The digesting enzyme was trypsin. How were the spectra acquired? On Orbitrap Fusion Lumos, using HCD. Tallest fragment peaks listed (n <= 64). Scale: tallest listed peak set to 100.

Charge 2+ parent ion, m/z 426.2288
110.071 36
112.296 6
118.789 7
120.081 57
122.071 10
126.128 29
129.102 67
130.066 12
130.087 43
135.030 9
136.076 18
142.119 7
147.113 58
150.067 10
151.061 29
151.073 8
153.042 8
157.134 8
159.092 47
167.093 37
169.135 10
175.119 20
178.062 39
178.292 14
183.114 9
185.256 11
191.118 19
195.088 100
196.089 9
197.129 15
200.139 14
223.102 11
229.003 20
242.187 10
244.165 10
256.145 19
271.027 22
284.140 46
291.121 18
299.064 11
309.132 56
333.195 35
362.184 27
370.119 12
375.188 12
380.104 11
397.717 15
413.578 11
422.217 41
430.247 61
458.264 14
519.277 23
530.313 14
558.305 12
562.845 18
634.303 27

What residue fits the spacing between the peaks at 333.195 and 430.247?
Observed difference: 97.052. Matching residue: proline (P). Residue mass: 97.053.

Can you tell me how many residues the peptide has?
Residues: 7.

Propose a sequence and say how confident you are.
1. GHNLPWK 0.98

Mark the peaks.
y1 at 147.113 | y2 at 333.195 | y3 at 430.247 | y6++ at 397.717 | b2 at 195.088 | b3 at 309.132 | b4 at 422.217 | b5 at 519.277 | y1-H2O at 129.102 | y1-NH3 at 130.087 | b3-H2O at 291.121 | a2 at 167.093 | int PW-CO at 256.145 | int PW at 284.140 | H immonium at 110.071 | W immonium at 159.092 | b2 isotope at 196.089

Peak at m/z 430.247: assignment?
m/z 430.247 is identified as y3, representing the last 3 residues (PWK), charge 1+.

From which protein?
Zinc finger protein JACKDAW (JKD, Q700D2), residues 103 to 109; the same sequence is also encoded elsewhere (other genes: 46).

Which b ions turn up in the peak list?
b2, b3, b4 and b5.

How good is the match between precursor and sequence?
Calculated m/z 426.2298 implies an error of -2.3 ppm.